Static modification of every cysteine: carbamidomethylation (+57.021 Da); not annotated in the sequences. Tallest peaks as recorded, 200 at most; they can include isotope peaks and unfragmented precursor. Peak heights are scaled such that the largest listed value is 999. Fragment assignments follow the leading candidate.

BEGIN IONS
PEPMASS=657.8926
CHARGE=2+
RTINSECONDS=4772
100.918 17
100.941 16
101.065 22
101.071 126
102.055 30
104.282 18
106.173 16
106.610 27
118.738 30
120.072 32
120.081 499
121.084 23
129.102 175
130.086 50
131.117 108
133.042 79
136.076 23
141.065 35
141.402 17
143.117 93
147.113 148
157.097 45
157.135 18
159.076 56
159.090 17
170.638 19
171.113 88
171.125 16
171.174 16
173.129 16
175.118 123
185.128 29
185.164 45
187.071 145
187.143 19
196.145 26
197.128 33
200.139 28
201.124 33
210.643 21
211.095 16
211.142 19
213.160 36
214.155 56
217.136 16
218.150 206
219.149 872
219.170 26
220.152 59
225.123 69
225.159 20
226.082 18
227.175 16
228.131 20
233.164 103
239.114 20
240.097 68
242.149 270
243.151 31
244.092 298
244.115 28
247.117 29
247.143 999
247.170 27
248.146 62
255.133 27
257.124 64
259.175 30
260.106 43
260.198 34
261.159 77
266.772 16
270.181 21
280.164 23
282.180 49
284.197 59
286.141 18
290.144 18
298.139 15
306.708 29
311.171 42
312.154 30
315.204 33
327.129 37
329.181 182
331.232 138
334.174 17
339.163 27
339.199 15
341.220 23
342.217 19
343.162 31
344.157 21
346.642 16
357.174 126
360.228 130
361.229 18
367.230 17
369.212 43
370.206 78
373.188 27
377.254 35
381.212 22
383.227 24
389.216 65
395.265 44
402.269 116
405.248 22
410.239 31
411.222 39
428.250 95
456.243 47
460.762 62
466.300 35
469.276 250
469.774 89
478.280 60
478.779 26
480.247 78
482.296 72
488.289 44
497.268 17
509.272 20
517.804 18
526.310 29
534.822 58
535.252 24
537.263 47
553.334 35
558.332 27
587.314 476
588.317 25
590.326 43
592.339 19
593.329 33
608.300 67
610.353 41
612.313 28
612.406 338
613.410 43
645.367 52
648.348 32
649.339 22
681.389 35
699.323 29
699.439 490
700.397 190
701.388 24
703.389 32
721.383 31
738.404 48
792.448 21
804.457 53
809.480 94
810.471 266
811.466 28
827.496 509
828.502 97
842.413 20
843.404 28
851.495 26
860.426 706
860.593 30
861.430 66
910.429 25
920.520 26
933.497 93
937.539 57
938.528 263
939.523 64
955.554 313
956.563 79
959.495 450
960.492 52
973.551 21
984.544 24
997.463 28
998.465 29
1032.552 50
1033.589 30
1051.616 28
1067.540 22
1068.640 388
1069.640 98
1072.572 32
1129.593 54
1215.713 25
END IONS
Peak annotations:
| m/z | ion |
|---|---|
| 147.113 | y1 |
| 218.150 | y2 |
| 331.232 | y3 |
| 402.269 | y4 |
| 612.406 | y6 |
| 306.708 | y6++ |
| 699.439 | y7 |
| 827.496 | y8 |
| 955.554 | y9 |
| 478.280 | y9++ |
| 1068.640 | y10 |
| 534.822 | y10++ |
| 1215.713 | y11 |
| 247.143 | b2 |
| 360.228 | b3 |
| 488.289 | b4 |
| 984.544 | b9 |
| 129.102 | y1-H2O |
| 130.086 | y1-NH3 |
| 200.139 | y2-H2O |
| 201.124 | y2-NH3 |
| 341.220 | y7-H2O++ |
| 809.480 | y8-H2O |
| 810.471 | y8-NH3 |
| 405.248 | y8-H2O++ |
| 937.539 | y9-H2O |
| 938.528 | y9-NH3 |
| 469.276 | y9-H2O++ |
| 1051.616 | y10-NH3 |
| 526.310 | y10-NH3++ |
| 342.217 | b3-H2O |
| 219.149 | a2 |
| 157.135 | int. LA-CO |
| 185.128 | int. LA |
| 211.142 | int. PL |
| 214.155 | int. LQ-CO |
| 233.164 | int. FL-CO |
| 242.149 | int. LQ |
| 257.124 | int. QQ |
| 261.159 | int. FL |
| 282.180 | int. PLA |
| 344.157 | int. QQS |
| 369.212 | int. SPLA |
| 370.206 | int. LQQ |
| 389.216 | int. FLQ |
| 395.265 | int. PLAL |
| 466.300 | int. PLALA |
| 101.071 | immonium Q |
| 120.081 | immonium F |
| 121.084 | immonium F iso1 |
| 220.152 | a2 iso1 |
| 243.151 | int. LQ iso1 |
| 248.146 | b2 iso1 |
| 361.229 | b3 iso1 |
| 469.774 | y9-H2O++ iso1 |
| 478.779 | y9++ iso1 |
| 613.410 | y6 iso1 |
| 828.502 | y8 iso1 |
| 939.523 | y9-NH3 iso1 |
| 956.563 | y9 iso1 |
| 1069.640 | y10 iso1 |
Possible peptides:
1. VFLQQSPLALAK (99%)
Calculated monoisotopic mass: 1313.7707 Da
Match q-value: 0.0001
Precursor neutral mass: 1313.771 Da
Stretches of unproven order: P7-L8
Another precursor seems to contribute: GEGLVCLPSLDR (2+), giving y1 175.118, b2 187.071, b3 244.092, y2 290.144, b4 357.174, b5 456.243, y5 587.314, y6 700.397, y7 860.426, y8 959.495, y9 1072.572, y10 1129.593

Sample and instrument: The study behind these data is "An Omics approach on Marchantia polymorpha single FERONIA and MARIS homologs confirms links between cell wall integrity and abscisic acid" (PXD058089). The sample was sourced from Marchantia polymorpha. Sample conditions: run type: fraction series; material: thallus with rhizoids; pooled conditions: Tak-1, Tak-2, Mpfer-1, Mpmri-1; extract: strong cation exchange fractionation; fraction: SCX fraction 7. The protease here was trypsin. Fragment spectra were generated by HCD and measured on Q Exactive Plus.